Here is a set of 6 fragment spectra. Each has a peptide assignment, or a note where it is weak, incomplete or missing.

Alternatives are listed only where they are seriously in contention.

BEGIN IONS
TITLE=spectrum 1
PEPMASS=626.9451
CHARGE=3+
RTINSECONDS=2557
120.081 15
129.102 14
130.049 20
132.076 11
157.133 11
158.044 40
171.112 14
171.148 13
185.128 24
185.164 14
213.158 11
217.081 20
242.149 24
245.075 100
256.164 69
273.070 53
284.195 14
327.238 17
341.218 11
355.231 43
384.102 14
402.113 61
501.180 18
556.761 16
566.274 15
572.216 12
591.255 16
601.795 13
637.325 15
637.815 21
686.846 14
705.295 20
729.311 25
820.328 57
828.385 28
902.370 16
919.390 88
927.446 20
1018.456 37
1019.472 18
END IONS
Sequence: not identified

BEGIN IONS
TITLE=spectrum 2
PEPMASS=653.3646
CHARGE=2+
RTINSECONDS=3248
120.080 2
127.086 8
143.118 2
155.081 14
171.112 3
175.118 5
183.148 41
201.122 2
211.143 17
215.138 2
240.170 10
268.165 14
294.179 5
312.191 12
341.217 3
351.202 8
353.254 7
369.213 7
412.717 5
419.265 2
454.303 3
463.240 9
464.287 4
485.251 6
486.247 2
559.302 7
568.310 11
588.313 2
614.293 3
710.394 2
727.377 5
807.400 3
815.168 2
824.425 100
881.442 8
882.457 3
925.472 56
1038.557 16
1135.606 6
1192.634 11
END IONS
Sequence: unassigned

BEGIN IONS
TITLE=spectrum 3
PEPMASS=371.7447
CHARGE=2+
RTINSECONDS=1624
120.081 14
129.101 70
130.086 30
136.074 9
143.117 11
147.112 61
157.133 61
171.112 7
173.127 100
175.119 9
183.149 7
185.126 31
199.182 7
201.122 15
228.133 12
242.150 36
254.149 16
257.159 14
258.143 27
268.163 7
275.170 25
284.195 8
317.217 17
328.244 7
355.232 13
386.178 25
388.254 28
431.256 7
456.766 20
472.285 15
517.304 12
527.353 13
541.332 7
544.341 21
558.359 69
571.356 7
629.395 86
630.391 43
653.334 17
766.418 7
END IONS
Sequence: LAGLLQK
Reliability: very likely
Chemical formula: C34H63N9O9 | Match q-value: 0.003
Peak annotations: 629.395 -> y6+ | 129.101 -> y1-H2O+ | 558.359 -> y5+ | 157.133 -> a2+ | 147.112 -> y1+ | 242.150 -> b3+ | 185.126 -> b2+ | 130.086 -> y1-NH3+ | 388.254 -> y3+ | 258.143 -> y2-NH3+ | 275.170 -> y2+ | 257.159 -> y2-H2O+ | 355.232 -> b4+ | 143.117 -> int GL-CO | 284.195 -> int GLL | 171.112 -> int GL | 541.332 -> y5-NH3+

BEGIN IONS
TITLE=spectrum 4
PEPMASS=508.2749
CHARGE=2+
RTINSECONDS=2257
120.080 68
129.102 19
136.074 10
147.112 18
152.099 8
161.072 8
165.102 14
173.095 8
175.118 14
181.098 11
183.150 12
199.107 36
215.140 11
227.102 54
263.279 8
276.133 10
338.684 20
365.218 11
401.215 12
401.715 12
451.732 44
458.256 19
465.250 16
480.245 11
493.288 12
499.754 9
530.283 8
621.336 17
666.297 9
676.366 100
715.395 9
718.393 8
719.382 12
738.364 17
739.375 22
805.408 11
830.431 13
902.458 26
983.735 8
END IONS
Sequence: IPEPVDAFK
Reliability: very likely
Chemical formula: C48H74N10O14 | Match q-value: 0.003
Peak annotations: 676.366 -> y6+ | 120.080 -> Imm-F | 227.102 -> int PE | 451.732 -> y8++ | 199.107 -> int PE-CO | 902.458 -> y8+ | 338.684 -> y6++ | 129.102 -> y1-H2O+ | 147.112 -> y1+ | 183.150 -> a2+ | 480.245 -> y4+ | 805.408 -> y7+ | 365.218 -> y3+

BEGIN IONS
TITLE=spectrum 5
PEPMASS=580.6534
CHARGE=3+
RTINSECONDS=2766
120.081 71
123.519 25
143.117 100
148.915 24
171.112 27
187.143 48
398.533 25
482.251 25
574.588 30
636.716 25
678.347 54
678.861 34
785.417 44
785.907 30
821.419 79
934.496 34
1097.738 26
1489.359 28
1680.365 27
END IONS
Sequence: GITINVAHIGYESPLR
Reliability: very likely
Chemical formula: C78H126N22O23 | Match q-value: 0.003
Peak annotations: 143.117 -> a2+ | 678.347 -> b13++ | 785.417 -> y14++ | 934.496 -> y8+ | 171.112 -> b2+

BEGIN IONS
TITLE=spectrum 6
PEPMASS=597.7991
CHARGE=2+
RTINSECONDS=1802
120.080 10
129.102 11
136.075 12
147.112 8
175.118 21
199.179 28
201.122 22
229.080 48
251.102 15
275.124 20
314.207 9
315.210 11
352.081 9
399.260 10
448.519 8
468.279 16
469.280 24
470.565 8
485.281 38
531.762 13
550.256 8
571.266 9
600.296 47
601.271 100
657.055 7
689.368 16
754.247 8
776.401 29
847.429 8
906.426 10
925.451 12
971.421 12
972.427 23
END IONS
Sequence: unknown

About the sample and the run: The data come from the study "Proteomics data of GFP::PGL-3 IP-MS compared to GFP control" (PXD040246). Species: Caenorhabditis elegans. Sample conditions: material: embryos; treatment: heat stress (26 °C); extract: GFP-Trap immunoprecipitation. Digested with trypsin. Fragmentation was carried out by HCD, with Orbitrap Exploris 480 as the instrument.